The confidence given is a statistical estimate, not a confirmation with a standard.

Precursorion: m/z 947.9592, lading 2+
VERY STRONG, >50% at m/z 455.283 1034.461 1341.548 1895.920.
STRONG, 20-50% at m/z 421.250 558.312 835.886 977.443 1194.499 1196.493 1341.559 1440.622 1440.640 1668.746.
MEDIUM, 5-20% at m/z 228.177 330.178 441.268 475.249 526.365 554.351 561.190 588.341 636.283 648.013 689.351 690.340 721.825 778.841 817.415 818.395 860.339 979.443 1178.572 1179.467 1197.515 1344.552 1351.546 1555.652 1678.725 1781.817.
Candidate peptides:
  LILDVFC(+57.02)GC(+57.02)QMHFVR (99%)
Theoretical neutral mass: 1893.9052 Da | Precursor error: -0.7 ppm | Protein match: Glucose-6-phosphate 1-dehydrogenase 2 (G6pd2, P97324) | Residues: 440-454 | Measured neutral mass: 1893.904 Da | Order not shown by the fragments: F13-R15
Peaks accounted for: y3 at 421.250, internal ILDV at 441.268, b4 at 455.283, internal LDVF at 475.249, b5 at 554.351, y4 at 558.312, y5 at 689.351, y6 at 817.415, y7 at 977.443, y8 at 1034.461, y9 at 1194.499, y10 at 1341.559, y11 at 1440.640, y12 at 1555.652, y13 at 1668.746, y14 at 1781.817

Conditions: The sample originates from Mus musculus. Recorded for this sample: material: sperm from caudal epididymis; time: 8 weeks old; multiplexed genotypes: Tmem232 knockout and wild type. Proteolysis: trypsin. The instrument used was timsTOF Pro. Multiply charged fragments may be listed at their singly charged m/z, since the data were charge-deconvoluted.